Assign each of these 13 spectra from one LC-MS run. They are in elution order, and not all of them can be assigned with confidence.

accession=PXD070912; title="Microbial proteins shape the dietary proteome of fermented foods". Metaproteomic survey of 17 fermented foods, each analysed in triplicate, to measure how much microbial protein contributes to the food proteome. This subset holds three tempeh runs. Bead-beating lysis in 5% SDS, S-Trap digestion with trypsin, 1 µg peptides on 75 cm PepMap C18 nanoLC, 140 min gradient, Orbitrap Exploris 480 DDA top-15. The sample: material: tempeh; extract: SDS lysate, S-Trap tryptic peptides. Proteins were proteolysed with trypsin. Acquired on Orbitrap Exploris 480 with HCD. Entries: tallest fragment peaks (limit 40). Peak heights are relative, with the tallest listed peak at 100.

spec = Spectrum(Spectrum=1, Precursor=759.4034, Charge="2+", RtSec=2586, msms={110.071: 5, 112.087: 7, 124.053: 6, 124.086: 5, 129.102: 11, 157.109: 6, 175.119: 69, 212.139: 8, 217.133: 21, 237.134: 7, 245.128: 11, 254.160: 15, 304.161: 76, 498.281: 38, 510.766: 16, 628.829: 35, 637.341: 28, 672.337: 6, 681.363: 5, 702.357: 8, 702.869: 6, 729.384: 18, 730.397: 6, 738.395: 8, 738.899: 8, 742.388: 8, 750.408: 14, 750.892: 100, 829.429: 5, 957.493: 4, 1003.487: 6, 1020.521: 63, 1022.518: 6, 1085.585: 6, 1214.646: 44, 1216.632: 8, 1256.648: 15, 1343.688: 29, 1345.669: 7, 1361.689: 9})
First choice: PFPRPPHQKEER [secure]
Explained intensity: 83%
Backbone bonds with an ion: 6 of 11
Measured neutral mass: 1516.792 Da
Fragment assignments: 175.12: y1, 304.16: y2, 1020.52: y8, 510.77: y8 2+, 637.34: y10 2+, 245.13: b2, 498.28: b4, 957.49: b8, 1085.59: b9, 1214.65: b10, 1343.69: b11, 672.34: b11 2+, 157.11: y1-H2O, 1003.49: y8-NH3, 1256.65: y10-NH3, 628.83: y10-NH3 2+, 702.36: y11-NH3 2+, 217.13: a2, 750.41: p-H2O 2+, 750.89: p-NH3 2+, 254.16: PR internal, 110.07: immonium H, 112.09: immonium R-NH3

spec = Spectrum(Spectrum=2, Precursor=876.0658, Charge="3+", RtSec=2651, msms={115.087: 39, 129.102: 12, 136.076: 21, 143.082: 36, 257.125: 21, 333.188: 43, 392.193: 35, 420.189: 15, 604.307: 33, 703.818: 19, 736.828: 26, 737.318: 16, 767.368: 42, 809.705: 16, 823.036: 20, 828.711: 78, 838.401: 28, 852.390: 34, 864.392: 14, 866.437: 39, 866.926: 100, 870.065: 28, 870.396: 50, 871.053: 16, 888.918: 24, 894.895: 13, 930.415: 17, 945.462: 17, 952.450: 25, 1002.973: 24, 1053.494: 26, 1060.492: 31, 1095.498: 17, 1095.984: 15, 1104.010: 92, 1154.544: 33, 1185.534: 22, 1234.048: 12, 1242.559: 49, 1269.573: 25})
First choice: AAGGYSDDINKQHDTTNAYGVDTGR [secure]
Explained intensity: 81%
Backbone bonds with an ion: 18 of 24
Measured neutral mass: 2625.176 Da
Fragment assignments: 333.19: y3, 604.31: y6, 767.37: y7, 838.40: y8, 952.45: y9, 1053.49: y10, 1154.54: y11, 1269.57: y12, 703.82: y13 2+, 888.92: y16 2+, 945.46: y17 2+, 1002.97: y18 2+, 1060.49: y19 2+, 1104.01: y20 2+, 1185.53: y21 2+, 809.71: y22 3+, 1242.56: y23 2+, 828.71: y23 3+, 852.39: y24 3+, 143.08: b2, 257.13: b4, 420.19: b5, 736.83: b14 2+, 894.90: b17 2+, 930.42: b18 2+, 1095.50: y20-NH3 2+, 1234.05: y23-NH3 2+, 115.09: a2, 392.19: a5, 870.07: p-H2O 3+, 870.40: p-NH3 3+, 136.08: immonium Y

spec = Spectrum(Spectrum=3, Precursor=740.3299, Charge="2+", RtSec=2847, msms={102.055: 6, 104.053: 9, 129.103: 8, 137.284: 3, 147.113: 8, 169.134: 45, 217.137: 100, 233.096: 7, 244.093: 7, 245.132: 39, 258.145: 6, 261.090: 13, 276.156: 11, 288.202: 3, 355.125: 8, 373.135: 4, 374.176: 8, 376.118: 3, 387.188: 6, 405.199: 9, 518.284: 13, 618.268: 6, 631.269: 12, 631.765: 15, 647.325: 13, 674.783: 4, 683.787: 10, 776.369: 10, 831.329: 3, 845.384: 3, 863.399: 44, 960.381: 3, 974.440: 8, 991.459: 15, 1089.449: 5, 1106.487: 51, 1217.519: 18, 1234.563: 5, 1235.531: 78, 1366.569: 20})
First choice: IMEN(deam)QSEELEEK [secure]
Explained intensity: 85%
Backbone bonds with an ion: 11 of 11
Measured neutral mass: 1478.645 Da
Fragment assignments: 147.11: y1, 276.16: y2, 405.20: y3, 518.28: y4, 647.33: y5, 776.37: y6, 863.40: y7, 991.46: y8, 1106.49: y9, 1235.53: y10, 618.27: y10 2+, 1366.57: y11, 683.79: y11 2+, 245.13: b2, 374.18: b3, 129.10: y1-H2O, 258.15: y2-H2O, 387.19: y3-H2O, 845.38: y7-H2O, 974.44: y8-NH3, 1217.52: y10-H2O, 674.78: y11-H2O 2+, 217.14: a2, 233.10: ME-CO internal, 244.09: N(deam)Q internal, 261.09: ME internal, 355.13: EN(deam)Q-H2O internal, 373.14: EN(deam)Q internal, 376.12: MEN(deam) internal, 102.06: immonium E, 104.05: immonium M

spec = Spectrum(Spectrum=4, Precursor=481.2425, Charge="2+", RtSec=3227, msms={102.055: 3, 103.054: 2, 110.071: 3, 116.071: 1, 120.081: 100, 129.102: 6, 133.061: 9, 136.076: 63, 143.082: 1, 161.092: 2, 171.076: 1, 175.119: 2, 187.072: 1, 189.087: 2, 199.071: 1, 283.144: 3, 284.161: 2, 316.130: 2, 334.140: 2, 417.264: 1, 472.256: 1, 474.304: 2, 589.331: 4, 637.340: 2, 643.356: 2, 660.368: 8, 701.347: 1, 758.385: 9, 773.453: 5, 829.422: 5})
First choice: FRLPEDAN [favoured]
Measured neutral mass: 960.470 Da
Fragment assignments: 133.06: y1, 417.26: b3, 643.36: b5, 758.39: b6, 829.42: b7, 187.07: y2-NH3, 102.06: immonium E, 120.08: immonium F

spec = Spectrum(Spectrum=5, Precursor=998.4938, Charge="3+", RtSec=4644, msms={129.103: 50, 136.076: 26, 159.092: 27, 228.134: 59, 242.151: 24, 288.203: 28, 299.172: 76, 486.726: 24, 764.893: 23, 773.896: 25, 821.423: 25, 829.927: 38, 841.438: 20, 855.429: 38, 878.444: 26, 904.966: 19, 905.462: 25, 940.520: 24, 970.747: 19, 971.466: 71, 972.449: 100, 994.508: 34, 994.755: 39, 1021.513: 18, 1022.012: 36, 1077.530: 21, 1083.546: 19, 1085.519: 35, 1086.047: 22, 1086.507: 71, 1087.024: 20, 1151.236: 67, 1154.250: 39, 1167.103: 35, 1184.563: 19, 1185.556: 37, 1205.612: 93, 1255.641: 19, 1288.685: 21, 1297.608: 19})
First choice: LQSGDALRVPSGTTYYVVNPDNNEN(deam)LR [uncertain]; or LQSGDALRVPSGTTYYVVNPDNN(deam)ENLR [outside chance]; or LQSGDALRVPSGTTYYVVNPDN(deam)NENLR [outside chance]; or LQSGDALRVPSGTTYYVVN(deam)PDNNENLR [outside chance]
Measured neutral mass: 2992.460 Da
Fragment assignments (top candidate): 288.20: y2, 972.45: y8, 486.73: y8 2+, 1185.56: y10, 242.15: b2, 940.52: b9, 773.90: b15 2+, 855.43: b16 2+, 904.97: b17 2+, 764.89: b15-H2O 2+, 136.08: immonium Y, 905.46: b17 2+ isotope

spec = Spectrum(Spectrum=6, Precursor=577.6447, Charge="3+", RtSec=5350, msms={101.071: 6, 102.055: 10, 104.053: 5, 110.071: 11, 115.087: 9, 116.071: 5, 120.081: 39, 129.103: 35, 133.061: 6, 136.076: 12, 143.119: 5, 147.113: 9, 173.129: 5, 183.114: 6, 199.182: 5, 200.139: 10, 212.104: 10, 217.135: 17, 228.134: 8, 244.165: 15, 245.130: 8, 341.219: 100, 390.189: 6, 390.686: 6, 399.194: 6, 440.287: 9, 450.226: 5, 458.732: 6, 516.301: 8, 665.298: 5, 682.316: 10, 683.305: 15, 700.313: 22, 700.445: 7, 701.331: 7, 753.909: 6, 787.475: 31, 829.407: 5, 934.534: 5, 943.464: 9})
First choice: QVKN(deam)N(deam)NPFSFLVPPK [uncertain]; or QVKN(deam)NN(deam)PFSFLVPPK [outside chance]; or QVKNN(deam)N(deam)PFSFLVPPK [outside chance]
Measured neutral mass: 1729.912 Da
Fragment assignments (top candidate): 147.11: y1, 244.17: y2, 341.22: y3, 440.29: y4, 700.45: y6, 787.48: y7, 934.53: y8, 516.30: y9 2+, 228.13: b2, 399.19: b7 2+, 129.10: y1-H2O, 682.32: b6-H2O, 683.31: b6-NH3, 390.19: b7-H2O 2+, 101.07: a1, 200.14: a2, 212.10: NP internal, 217.14: PF-CO internal, 245.13: PF internal, 120.08: immonium F

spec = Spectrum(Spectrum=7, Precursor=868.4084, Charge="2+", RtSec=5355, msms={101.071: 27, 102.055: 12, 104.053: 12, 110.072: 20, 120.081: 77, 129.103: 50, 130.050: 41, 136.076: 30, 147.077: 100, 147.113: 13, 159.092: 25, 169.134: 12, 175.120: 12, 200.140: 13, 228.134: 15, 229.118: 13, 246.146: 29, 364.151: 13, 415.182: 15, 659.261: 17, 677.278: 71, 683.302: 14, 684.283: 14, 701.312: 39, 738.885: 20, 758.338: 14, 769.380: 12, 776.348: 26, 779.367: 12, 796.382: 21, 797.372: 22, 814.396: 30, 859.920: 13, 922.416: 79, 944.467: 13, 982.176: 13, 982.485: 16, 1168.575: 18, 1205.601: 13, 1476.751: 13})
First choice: LDATANDIPSETFDVQ [probable]
Explained intensity: 62%
Backbone bonds with an ion: 5 of 15
Measured neutral mass: 1734.802 Da
Fragment assignments: 147.08: y1, 246.15: y2, 922.42: y8, 229.12: b2, 701.31: b7, 814.40: b8, 130.05: y1-NH3, 228.13: y2-H2O, 683.30: b7-H2O, 684.28: b7-NH3, 796.38: b8-H2O, 797.37: b8-NH3, 364.15: TFD internal, 415.18: PSET internal, 677.28: PSETFD internal, 101.07: immonium Q, 102.06: immonium E, 120.08: immonium F

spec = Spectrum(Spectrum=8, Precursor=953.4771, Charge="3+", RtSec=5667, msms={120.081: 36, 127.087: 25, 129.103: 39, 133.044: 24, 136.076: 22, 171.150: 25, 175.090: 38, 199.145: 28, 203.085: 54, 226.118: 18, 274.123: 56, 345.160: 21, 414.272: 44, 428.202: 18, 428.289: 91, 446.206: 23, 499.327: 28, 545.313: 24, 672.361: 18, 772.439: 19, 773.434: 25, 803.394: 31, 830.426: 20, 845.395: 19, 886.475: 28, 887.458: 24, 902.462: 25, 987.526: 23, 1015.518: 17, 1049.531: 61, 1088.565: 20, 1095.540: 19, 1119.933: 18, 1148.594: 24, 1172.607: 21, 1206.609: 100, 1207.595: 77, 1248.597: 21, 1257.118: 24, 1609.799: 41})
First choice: AMAATPADVKEYPNSYVFEIDMPGLK picked at isotope +1 [probable]
Explained intensity: 55%
Backbone bonds with an ion: 12 of 25
Measured neutral mass: 2857.409 Da (M+1 peak)
Fragment assignments: 414.27: y4, 545.31: y5, 773.43: y7, 902.46: y8, 1049.53: y9, 1148.59: y10, 1609.80: y14, 1015.52: y17 2+, 1206.61: y21 2+, 1257.12: y22 2+, 203.09: b2, 274.12: b3, 345.16: b4, 446.21: b5, 1248.60: b12, 129.10: y1-H2O, 428.20: b5-H2O, 175.09: a2, 120.08: immonium F, 136.08: immonium Y

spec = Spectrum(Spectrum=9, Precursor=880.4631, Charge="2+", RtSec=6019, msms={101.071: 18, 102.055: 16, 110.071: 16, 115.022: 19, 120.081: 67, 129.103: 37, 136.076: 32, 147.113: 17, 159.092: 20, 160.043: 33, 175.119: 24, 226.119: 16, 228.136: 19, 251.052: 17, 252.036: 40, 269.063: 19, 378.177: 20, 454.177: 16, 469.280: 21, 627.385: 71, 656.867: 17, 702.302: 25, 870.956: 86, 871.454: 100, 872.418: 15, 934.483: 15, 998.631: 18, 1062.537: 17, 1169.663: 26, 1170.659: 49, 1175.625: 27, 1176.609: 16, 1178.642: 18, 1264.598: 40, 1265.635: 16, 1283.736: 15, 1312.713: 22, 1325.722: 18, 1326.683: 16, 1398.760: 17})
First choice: QTMDLGDSGLIPLEIR picked at isotope +2 [outside chance]; or QPNMILQGDAIVTSSGK picked at isotope +1 [outside chance]
Measured neutral mass: 1758.912 Da (M+2 peak)
Fragment assignments (top candidate): 175.12: y1, 627.39: y5, 1169.66: y11, 101.07: a1, 870.96: p-NH3 2+, 102.06: immonium E, 871.45: p-NH3 2+ isotope, 1170.66: y11 isotope

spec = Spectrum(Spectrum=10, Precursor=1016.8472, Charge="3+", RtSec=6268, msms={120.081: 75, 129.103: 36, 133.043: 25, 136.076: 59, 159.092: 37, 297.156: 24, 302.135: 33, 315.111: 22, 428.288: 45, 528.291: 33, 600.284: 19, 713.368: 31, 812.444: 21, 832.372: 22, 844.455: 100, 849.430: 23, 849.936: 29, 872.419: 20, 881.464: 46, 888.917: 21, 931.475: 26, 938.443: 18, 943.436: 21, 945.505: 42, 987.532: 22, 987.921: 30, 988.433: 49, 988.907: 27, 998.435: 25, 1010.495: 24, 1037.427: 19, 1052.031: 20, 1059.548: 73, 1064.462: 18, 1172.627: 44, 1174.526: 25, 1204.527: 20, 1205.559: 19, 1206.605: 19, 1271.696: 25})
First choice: FEEDLDAMLPKC(cam)DVIVINTPLTEQTR picked at isotope +1 [probable]
Explained intensity: 45%
Backbone bonds with an ion: 8 of 25
Measured neutral mass: 3047.520 Da (M+1 peak)
Fragment assignments: 844.46: y7, 945.51: y8, 1059.55: y9, 1172.63: y10, 1271.70: y11, 881.46: y23 3+, 1064.46: b9, 832.37: b14 2+, 888.92: b15 2+, 938.44: b16 2+, 1010.50: p-H2O 3+, 600.28: PKC(cam)DV internal, 713.37: PKC(cam)DVI internal, 120.08: immonium F, 133.04: immonium C(cam)

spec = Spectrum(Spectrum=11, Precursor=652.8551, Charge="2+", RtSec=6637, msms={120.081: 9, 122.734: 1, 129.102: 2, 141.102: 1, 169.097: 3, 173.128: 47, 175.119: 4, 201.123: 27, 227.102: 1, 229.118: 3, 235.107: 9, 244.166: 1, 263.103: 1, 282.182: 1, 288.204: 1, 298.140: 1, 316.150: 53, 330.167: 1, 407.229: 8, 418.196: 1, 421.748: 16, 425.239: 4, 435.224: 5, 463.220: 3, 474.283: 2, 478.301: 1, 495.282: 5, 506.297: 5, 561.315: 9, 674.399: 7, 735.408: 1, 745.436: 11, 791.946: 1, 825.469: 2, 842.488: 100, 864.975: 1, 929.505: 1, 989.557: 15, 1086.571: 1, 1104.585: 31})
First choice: SLDFPALSWLR [secure]
Explained intensity: 92%
Backbone bonds with an ion: 9 of 10
Measured neutral mass: 1303.696 Da
Fragment assignments: 175.12: y1, 288.20: y2, 474.28: y3, 561.32: y4, 674.40: y5, 745.44: y6, 842.49: y7, 421.75: y7 2+, 989.56: y8, 495.28: y8 2+, 1104.59: y9, 201.12: b2, 316.15: b3, 463.22: b4, 825.47: y7-NH3, 1086.57: y9-H2O, 298.14: b3-H2O, 173.13: a2, 435.22: a4, 141.10: PA-CO internal, 169.10: PA internal, 229.12: LD internal, 235.11: DF-CO internal, 263.10: DF internal, 282.18: PAL internal, 120.08: immonium F

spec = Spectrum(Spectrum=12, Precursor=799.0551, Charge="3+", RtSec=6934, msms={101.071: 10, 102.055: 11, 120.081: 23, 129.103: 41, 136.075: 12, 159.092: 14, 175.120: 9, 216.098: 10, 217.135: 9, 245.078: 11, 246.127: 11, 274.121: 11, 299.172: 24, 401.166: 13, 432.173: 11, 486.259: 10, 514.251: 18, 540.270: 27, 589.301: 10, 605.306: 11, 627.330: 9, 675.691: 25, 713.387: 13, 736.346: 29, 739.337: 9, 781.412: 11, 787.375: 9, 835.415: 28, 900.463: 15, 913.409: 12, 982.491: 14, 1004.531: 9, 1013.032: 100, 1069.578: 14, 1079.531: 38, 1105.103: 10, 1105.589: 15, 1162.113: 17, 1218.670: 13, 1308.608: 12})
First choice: GVDEIIC(cam)ISVNDPFVMNSWAK picked at isotope +1 [secure]
Explained intensity: 52%
Backbone bonds with an ion: 11 of 20
Measured neutral mass: 2394.143 Da (M+1 peak)
Fragment assignments: 605.31: y5, 736.35: y6, 835.42: y7, 982.49: y8, 1079.53: y9, 540.27: y9 2+, 1308.61: y11, 401.17: b4, 514.25: b5, 627.33: b6, 787.38: b7, 900.46: b8, 739.34: y13-NH3 2+, 129.10: a2, 486.26: a5, 245.08: DE internal, 246.13: IC(cam)-CO internal, 274.12: IC(cam) internal, 102.06: immonium E, 120.08: immonium F, 159.09: immonium W

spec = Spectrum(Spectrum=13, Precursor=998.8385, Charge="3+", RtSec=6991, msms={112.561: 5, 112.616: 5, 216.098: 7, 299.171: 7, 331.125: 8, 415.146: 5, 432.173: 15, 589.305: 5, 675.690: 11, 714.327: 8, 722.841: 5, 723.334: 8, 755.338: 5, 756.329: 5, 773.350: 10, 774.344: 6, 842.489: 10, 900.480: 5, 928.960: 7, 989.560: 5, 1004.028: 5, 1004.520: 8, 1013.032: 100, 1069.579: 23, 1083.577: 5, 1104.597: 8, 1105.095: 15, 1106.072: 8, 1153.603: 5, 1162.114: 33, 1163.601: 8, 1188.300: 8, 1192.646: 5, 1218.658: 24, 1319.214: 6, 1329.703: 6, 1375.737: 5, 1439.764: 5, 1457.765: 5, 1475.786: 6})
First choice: SSPDIYNPQAGSVTTATSLDFPALSWLR [uncertain]
Measured neutral mass: 2993.494 Da
Fragment assignments: 842.49: y7, 989.56: y8, 1104.60: y9